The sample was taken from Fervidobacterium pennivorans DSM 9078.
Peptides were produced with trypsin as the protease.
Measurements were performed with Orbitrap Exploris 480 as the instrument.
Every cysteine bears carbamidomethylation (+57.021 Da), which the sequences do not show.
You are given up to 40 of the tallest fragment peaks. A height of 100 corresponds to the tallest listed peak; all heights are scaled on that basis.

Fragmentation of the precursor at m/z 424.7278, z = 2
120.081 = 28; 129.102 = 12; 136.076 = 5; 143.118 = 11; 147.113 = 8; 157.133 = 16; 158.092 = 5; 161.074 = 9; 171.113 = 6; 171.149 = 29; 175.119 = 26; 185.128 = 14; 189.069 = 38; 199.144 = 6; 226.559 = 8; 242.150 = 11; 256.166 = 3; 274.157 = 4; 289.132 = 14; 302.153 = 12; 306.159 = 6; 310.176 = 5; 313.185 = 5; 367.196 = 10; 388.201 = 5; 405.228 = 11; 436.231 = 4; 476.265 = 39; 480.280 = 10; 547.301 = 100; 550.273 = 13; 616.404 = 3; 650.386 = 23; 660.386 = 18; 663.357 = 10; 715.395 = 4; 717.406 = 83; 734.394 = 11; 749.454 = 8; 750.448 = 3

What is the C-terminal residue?
It is arginine (R).

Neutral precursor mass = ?
First m/z − 1.00728, then × 2: 847.441 Da.

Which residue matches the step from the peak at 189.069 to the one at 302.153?
Gap of 113.084 observed, consistent with residue mass 113.084 for leucine or isoleucine (L/I).

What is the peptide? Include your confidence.
MGIAAVMR
Probability correct: 0.99

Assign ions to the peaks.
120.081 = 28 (?); 129.102 = 12 (?); 136.076 = 5 (?); 143.118 = 11 (internal-GI-CO); 147.113 = 8 (?); 157.133 = 16 (internal-IA-CO); 158.092 = 5 (y1-NH3+); 161.074 = 9 (a2+); 171.113 = 6 (internal-GI); 171.149 = 29 (?); 175.119 = 26 (y1+); 185.128 = 14 (internal-IA); 189.069 = 38 (b2+); 199.144 = 6 (?); 226.559 = 8 (?); 242.150 = 11 (internal-GIA); 256.166 = 3 (internal-IAA); 274.157 = 4 (y5++); 289.132 = 14 (y2-NH3+); 302.153 = 12 (b3+); 306.159 = 6 (y2+); 310.176 = 5 (?); 313.185 = 5 (internal-GIAA); 367.196 = 10 (?); 388.201 = 5 (y3-NH3+); 405.228 = 11 (y3+); 436.231 = 4 (?); 476.265 = 39 (y4+); 480.280 = 10 (?); 547.301 = 100 (y5+); 550.273 = 13 (?); 616.404 = 3 (?); 650.386 = 23 (?); 660.386 = 18 (y6+); 663.357 = 10 (?); 715.395 = 4 (?); 717.406 = 83 (y7+); 734.394 = 11 (?); 749.454 = 8 (?); 750.448 = 3 (?)

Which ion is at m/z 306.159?
At m/z 306.159 the ion is y2+, which denotes the last 2 residues (MR), charge 1+.

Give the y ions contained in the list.
y1, y2, y3, y4, y5, y6 and y7.

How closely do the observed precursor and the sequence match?
Since the calculated m/z is 424.7277, the error works out to +0.3 ppm.

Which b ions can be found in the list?
b2 and b3.